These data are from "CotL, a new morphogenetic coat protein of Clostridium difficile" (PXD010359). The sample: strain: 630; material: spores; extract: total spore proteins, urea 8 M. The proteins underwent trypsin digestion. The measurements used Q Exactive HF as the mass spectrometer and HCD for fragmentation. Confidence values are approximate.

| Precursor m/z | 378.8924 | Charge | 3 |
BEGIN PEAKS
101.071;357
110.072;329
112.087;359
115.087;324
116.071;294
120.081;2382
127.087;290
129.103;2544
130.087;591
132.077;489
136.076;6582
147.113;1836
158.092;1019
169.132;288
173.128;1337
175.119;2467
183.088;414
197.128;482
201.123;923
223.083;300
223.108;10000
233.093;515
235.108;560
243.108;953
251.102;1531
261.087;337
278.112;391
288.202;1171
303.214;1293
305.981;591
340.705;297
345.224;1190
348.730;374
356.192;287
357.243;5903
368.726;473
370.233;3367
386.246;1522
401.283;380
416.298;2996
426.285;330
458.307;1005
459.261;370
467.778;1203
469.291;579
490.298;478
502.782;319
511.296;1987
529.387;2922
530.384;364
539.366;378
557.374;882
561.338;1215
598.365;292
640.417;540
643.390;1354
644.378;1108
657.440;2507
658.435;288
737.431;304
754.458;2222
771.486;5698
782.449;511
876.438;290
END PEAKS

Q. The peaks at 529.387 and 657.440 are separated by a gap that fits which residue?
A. The spacing comes out at 128.053. That corresponds to glutamine (Q), residue mass 128.059.

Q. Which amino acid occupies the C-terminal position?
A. Lysine, symbol K.

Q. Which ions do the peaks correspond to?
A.
- y1 +K, 147.113
- y2 +R, 303.214
- y3 +L, 416.298
- y4 +I, 529.387
- y5 +Q, 657.440
- y6 +N, 771.486
- y6++, 386.246
- y7++ +Y, 467.778
- y8++ +S, 511.296
- b2 +LS, 201.123
- y1-H2O, 129.103
- y1-NH3, 130.087
- y5-NH3, 640.417
- y6-NH3, 754.458
- y7-NH3++, 459.261
- y8-NH3++, 502.782
- a2, 173.128
- int SY-CO, 223.108
- int SY-H2O, 233.093
- int NQ, 243.108
- int SY, 251.102
- int YN, 278.112
- int NQI, 356.192
- Imm-Q, 101.071
- Imm-R-NH3, 112.087
- Imm-Y, 136.076

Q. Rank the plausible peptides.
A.
* LSYNQILRK	0.99

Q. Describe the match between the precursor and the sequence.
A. The mass error is -0.3 ppm, as the calculated m/z is 378.8925.

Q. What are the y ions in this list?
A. y1, y2, y3, y4, y5, y6, y7 and y8.